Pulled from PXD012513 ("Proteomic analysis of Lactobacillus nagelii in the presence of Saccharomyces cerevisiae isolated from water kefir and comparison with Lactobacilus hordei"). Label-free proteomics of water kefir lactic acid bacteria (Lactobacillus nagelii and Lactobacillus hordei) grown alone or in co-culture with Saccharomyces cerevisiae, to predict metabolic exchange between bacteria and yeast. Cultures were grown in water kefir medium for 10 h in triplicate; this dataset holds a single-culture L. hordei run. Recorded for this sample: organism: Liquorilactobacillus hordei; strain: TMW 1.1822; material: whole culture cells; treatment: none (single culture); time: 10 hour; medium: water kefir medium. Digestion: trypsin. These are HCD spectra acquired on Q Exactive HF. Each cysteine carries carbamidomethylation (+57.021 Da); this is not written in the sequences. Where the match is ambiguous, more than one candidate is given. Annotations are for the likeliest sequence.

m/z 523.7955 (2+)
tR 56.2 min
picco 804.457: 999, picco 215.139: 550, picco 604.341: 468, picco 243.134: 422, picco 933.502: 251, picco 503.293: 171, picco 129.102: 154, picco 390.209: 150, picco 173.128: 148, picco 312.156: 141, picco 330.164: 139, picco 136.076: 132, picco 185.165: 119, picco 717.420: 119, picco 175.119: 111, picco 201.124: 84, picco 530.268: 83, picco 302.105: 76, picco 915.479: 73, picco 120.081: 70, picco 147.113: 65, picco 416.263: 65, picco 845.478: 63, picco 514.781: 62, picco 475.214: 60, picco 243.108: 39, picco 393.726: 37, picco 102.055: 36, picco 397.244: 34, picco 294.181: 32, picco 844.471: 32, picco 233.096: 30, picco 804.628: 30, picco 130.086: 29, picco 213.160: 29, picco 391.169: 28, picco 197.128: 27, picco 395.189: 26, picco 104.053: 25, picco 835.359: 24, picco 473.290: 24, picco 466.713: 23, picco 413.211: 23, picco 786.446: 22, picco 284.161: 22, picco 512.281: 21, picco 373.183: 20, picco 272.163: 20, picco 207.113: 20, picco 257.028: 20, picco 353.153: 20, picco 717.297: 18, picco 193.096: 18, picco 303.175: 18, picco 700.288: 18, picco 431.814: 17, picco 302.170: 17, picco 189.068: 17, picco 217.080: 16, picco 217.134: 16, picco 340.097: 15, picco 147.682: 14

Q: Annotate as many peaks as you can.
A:
mz,ion
102.06,immonium E
173.13,int(SL-CO)
175.12,y1
201.12,int(SL)
215.14,a2
217.08,int(ES)
243.13,b2
302.17,a3
312.16,b3-H2O
330.16,b3
373.18,y3-NH3
390.21,y3
393.73,y7-H2O 2+
503.29,y4
604.34,y5
717.42,y6
786.45,y7-H2O
804.46,y7
933.50,y8

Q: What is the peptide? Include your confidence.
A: IESLTLTNR
Confidence: 99%
Alternatives: -

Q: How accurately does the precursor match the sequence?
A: Since the calculated m/z is 523.7957, the error works out to -0.3 ppm.

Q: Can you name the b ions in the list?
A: b2 and b3.

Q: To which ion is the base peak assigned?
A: m/z 804.457 is assigned as y7, that is, the last 7 residues (SLTLTNR), charge 1+.

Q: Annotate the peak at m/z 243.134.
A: The signal at m/z 243.134 corresponds to b2, namely the first 2 residues (IE), charge 1+.